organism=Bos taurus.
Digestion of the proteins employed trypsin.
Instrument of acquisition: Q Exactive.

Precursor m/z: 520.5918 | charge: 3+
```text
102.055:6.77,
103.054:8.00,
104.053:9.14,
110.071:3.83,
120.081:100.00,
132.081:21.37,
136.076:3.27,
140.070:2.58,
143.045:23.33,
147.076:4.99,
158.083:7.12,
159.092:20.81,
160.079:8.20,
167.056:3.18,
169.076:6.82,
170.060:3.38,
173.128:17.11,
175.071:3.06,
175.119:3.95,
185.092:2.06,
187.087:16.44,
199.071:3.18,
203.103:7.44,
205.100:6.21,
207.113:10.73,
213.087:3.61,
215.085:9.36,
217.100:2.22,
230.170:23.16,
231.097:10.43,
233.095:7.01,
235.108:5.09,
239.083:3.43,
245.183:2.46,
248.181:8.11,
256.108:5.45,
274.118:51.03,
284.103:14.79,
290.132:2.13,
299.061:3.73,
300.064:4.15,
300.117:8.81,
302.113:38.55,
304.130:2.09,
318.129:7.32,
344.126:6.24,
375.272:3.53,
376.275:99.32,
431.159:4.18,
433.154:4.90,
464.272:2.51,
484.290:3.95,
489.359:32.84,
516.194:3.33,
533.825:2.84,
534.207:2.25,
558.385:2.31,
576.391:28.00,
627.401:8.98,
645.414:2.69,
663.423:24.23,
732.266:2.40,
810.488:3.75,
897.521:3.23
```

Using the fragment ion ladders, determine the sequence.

The precursor m/z of 520.5918 at charge 3+ translates to a neutral mass of 1558.754 Da.

Reading the y ions from the C-terminus, with water plus a proton (19.018) as the start:
y1 376.275: +357.257 = K(+229.16)
y2 489.359: +113.084 = L/I
y3 576.391: +87.032 = S
y4 663.423: +87.032 = S
y5 810.488: +147.065 = F
y6 897.521: +87.033 = S
What is left from the last y ion to MH+: 662.24 = a gap that this step does not resolve

The b series is read from the N-terminus and starts from a proton (1.007):
b2 302.113: +301.106 = perhaps D + W (order unknown)
b3 433.154: +131.041 = M
b4 534.207: +101.053 = T

b 534.207 plus y 897.521 differs from the neutral mass plus two protons by 129.04 = E

What the steps support is [gap 301.106]MTESFSSLK[+229.1629]; they leave the rest open. Read L as L or I.

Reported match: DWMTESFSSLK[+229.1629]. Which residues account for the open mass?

301.106 Da is DW, whose residues add up to 301.106.
Its calculated mass is 1558.754 Da, and the precursor gives 1558.754.

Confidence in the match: 0.99
Assignments:
102.055	imm E
104.053	imm M
120.081	imm F
147.076	internal SS-CO
159.092	imm W
175.071	internal SS
203.103	internal TE-CO
205.100	internal MT-CO
207.113	internal SF-CO
213.087	internal TE-H2O
215.085	internal MT-H2O
230.170	intact tag
231.097	internal TE
233.095	internal MT
235.108	internal SF
245.183	y2^2+
274.118	a2
284.103	b2-H2O
290.132	internal WM-CO
302.113	b2
318.129	internal WM
376.275	y1
433.154	b3
489.359	y2
516.194	b4-H2O
534.207	b4
558.385	y3-H2O
576.391	y3
645.414	y4-H2O
663.423	y4
732.266	b6-H2O
810.488	y5
897.521	y6